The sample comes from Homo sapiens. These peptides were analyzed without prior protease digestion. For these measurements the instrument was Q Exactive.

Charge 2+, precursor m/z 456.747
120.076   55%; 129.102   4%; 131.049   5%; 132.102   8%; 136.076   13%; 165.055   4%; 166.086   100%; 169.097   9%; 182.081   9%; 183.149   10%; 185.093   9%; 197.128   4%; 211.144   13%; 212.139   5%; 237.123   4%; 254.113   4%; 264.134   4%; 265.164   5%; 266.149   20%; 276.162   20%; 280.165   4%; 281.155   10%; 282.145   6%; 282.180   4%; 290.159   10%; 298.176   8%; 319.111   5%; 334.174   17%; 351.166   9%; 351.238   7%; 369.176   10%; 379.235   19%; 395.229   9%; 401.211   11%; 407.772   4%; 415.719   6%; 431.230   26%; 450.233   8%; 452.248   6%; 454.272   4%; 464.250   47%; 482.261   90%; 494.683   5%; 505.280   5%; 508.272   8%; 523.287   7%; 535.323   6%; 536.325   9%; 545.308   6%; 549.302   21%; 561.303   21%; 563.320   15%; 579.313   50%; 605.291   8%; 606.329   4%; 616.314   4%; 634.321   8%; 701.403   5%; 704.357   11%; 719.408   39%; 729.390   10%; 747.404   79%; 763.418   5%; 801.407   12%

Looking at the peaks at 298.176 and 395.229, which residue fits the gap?
The spacing comes out at 97.053. That corresponds to proline (P), residue mass 97.053.

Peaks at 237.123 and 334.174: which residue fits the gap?
Spacing 97.051 -> proline (P), residue mass 97.053.

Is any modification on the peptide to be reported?
No reportable modification.

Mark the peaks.
- y1 +F, 166.086
- y2 +A, 237.123
- y3 +P, 334.174
- y4 +P, 431.230
- b2 +LP, 211.144
- b3 +S, 298.176
- b4 +P, 395.229
- b5 +S, 482.261
- b6 +P, 579.313
- b8 +PA, 747.404
- b3-H2O, 280.165
- b5-H2O, 464.250
- b6-H2O, 561.303
- b8-H2O, 729.390
- a2, 183.149
- a8, 719.408
- PA internal, 169.097
- PS internal, 185.093
- PSP-H2O internal, 264.134
- PPA internal, 266.149
- PSP internal, 282.145
- PSPS internal, 369.176
- PSPPA internal, 450.233

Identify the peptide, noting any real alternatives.
LPSPSPPAF - probable, 95%

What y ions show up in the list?
y1, y2, y3 and y4.

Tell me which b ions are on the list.
b2, b3, b4, b5, b6 and b8.

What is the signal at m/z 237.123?
m/z 237.123 is labelled y2, which refers to the last 2 residues (AF), charge 1+.

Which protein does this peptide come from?
B-cell lymphoma 3 protein (BCL3, P20749), residues 423 to 431.